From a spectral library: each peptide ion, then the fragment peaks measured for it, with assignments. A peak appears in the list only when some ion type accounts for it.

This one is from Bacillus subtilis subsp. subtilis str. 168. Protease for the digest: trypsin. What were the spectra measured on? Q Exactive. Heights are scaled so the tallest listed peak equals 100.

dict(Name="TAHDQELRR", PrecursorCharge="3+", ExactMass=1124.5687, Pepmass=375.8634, msms=[(101.071, 14, "Imm-Q"), (102.056, 32, "Imm-E"), (110.072, 100, "Imm-H"), (145.097, 46, "a2"), (175.119, 52, "y1"), (222.654, 17, "y3++"), (351.206, 8, "y5++"), (408.721, 10, "y6++"), (477.250, 8, "y7++")])
Conf.: confident, 99%